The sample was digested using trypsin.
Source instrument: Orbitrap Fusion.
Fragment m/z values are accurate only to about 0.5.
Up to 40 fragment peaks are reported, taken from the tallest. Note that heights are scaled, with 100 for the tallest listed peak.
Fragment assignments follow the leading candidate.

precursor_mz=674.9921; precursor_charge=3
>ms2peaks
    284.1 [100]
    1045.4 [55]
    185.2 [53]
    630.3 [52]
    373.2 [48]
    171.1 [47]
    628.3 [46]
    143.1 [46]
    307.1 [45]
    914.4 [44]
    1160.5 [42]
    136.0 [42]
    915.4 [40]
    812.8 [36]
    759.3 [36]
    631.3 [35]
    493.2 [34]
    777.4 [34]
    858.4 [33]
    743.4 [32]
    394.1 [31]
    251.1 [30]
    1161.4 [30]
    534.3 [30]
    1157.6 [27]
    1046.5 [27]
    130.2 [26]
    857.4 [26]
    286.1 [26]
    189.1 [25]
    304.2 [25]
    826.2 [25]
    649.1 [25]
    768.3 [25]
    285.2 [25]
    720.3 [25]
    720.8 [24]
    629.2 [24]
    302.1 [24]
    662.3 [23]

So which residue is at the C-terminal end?
It is lysine (K).

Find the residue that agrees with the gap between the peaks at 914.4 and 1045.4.
Gap of 131.0 observed, consistent with residue mass 131.0 for methionine (M).

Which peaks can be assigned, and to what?
307.1	y2
493.2	y4
630.3	y5
743.4	y6
857.4	y7
914.4	y8
1045.4	y9
1160.5	y10
662.3	y11(2+)
720.3	y12(2+)
826.2	y14(2+)
189.1	b2
302.1	b3
373.2	b4
171.1	b2-18
284.1	b3-18
136.0	imm Y
1046.5	y9+i
1161.4	y10+i

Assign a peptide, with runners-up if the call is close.
#1 STIAVIDYDMGNLHSVC(cam)K, 0.99

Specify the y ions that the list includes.
y2, y4, y5, y6, y7, y8, y9, y10, y11, y12 and y14.

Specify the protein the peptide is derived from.
Imidazole glycerol phosphate synthase subunit HisH (hisH, Q113E7), residues 2 to 19.